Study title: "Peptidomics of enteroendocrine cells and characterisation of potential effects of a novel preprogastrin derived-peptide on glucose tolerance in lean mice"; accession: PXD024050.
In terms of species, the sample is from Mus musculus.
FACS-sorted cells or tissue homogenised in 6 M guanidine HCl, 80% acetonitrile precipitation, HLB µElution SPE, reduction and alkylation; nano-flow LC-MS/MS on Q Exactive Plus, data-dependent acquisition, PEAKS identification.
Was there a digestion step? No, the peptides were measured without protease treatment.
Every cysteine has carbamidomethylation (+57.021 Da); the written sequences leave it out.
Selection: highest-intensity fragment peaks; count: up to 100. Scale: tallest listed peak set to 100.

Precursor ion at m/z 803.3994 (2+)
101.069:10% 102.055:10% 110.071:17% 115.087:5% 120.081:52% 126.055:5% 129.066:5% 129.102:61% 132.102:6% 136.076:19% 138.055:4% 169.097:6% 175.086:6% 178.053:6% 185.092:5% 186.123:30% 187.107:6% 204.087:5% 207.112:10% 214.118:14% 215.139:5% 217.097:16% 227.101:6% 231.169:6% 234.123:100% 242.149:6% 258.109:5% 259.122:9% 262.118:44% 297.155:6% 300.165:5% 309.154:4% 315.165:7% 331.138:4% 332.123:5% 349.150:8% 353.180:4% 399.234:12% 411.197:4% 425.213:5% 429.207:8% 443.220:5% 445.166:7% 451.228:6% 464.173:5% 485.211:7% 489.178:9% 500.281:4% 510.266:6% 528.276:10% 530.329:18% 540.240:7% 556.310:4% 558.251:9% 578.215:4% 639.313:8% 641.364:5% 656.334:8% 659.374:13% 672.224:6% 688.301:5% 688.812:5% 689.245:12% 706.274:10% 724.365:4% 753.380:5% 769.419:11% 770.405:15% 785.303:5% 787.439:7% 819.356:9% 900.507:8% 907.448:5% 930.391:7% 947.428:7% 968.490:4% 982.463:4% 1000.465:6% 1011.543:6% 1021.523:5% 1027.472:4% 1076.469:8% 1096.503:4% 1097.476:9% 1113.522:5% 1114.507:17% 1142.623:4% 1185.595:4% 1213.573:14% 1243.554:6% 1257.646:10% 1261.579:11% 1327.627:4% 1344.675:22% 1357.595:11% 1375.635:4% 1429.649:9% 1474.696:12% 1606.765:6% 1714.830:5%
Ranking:
#1 NFSDNQLQEGKNVI (0.99)
Modified residues: none; Molecular formula: C68H108N20O25; Precursor mass error: +3.0 ppm; Bonds covered: 11 of 13; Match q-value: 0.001; Source protein: Transgelin-2 (Tagln2, Q9WVA4); Organism: Mus musculus; Neutral mass: 1604.784 Da; Order taken from the database: N1-F2, G10-K11
Fragment matches: 132.102 = y1 +I | 231.169 = y2 +V | 530.329 = y5 +GKN | 659.374 = y6 +E | 787.439 = y7 +Q | 900.507 = y8 +L | 1142.623 = y10 +NQ | 1257.646 = y11 +D | 1344.675 = y12 +S | 262.118 = b2 +NF | 349.150 = b3 +S | 464.173 = b4 +D | 578.215 = b5 +N | 706.274 = b6 +Q | 819.356 = b7 +L | 947.428 = b8 +Q | 1076.469 = b9 +E | 1261.579 = b11 +GK | 1375.635 = b12 +N | 1474.696 = b13 +V | 641.364 = y6-H2O | 769.419 = y7-H2O | 770.405 = y7-NH3 | 1011.543 = y9-NH3 | 1327.627 = y12-NH3 | 331.138 = b3-H2O | 332.123 = b3-NH3 | 689.245 = b6-NH3 | 930.391 = b8-NH3 | 1243.554 = b11-H2O | 1357.595 = b12-H2O | 234.123 = a2 | 186.123 = internal-GK | 214.118 = internal-NV | 242.149 = internal-QL | 258.109 = internal-QE | 297.155 = internal-EGK-H2O | 300.165 = internal-GKN | 315.165 = internal-EGK | 399.234 = internal-GKNV | 429.207 = internal-EGKN | 445.166 = internal-SDNQ | 102.055 = E immonium | 120.081 = F immonium